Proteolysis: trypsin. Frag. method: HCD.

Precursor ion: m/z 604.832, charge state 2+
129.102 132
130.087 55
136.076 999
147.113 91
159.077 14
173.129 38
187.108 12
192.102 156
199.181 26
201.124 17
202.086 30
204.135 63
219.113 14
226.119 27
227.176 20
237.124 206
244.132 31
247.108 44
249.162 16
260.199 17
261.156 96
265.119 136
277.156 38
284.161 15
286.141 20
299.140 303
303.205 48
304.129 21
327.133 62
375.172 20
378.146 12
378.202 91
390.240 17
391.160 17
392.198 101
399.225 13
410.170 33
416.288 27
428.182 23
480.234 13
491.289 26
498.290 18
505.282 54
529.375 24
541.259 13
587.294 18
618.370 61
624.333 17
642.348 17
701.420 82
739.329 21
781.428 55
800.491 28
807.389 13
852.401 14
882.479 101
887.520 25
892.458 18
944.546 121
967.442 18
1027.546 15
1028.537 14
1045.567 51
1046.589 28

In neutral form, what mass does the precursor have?
The value is 1207.649 Da, the product of (m/z − 1.00728) and 2.

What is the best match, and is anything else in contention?
1. YTGSVGDLLVGK (very strong)

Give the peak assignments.
y1-H2O 129.102, y1-NH3 130.087, imm Y 136.076, y1 147.113, int(TG) 159.077, y2-NH3 187.108, int(LL-CO) 199.181, y2 204.135, int(GSV-H2O) 226.119, int(LL) 227.176, a2 237.124, int(GSV) 244.132, b2-H2O 247.108, b2 265.119, int(GDL) 286.141, y3 303.205, b3-H2O 304.129, b4-H2O 391.160, int(GDLL) 399.225, y4 416.288, y5 529.375, y7 701.420, y8 800.491, y9 887.520, y10 944.546
Probable second peptide in the scan: YYTYLIMNK/2 at m/z 604.81, with y2 261.156, b2 327.133, y3 392.198, b3 428.182, y4 505.282, y5 618.370, y6 781.428, y7 882.479